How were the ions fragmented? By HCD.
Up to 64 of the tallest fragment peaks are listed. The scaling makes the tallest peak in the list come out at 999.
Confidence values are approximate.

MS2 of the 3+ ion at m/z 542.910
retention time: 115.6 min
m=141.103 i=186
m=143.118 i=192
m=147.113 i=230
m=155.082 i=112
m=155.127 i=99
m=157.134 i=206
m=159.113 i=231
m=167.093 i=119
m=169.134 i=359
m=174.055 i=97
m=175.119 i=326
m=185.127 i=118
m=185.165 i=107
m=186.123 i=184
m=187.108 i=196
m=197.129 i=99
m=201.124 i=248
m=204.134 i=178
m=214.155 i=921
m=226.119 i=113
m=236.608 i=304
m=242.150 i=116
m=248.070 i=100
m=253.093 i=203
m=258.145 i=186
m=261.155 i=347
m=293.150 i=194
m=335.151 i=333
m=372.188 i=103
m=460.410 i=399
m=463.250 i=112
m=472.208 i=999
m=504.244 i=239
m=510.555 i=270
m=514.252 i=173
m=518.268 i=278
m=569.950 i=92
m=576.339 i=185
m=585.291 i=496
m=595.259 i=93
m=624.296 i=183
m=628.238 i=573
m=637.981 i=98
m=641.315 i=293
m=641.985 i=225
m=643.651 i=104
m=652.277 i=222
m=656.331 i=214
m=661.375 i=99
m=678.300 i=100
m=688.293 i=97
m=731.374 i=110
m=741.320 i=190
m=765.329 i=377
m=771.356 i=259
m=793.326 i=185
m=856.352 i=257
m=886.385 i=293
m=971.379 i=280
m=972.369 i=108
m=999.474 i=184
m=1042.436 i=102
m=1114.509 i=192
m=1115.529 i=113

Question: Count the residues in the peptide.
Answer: A total of 14 residues.

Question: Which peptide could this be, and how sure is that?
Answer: PPGC[Carbamidomethyl]TDIDDALHC[Carbamidomethyl]R
Estimated probability: 0.90
Lower-ranked matches: none

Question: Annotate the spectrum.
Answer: 472.21 -> y3+ | 628.24 -> b6+ | 585.29 -> y4+ | 765.33 -> y13++ | 335.15 -> y2+ | 175.12 -> y1+ | 236.61 -> y3++ | 886.39 -> y7+ | 971.38 -> b9+ | 510.56 -> y13+++ | 771.36 -> y6+ | 856.35 -> b8+ | 656.33 -> y5+ | 293.15 -> y4++ | 1114.51 -> y9+ | 741.32 -> b7+ | 999.47 -> y8+ | 688.29 -> y11++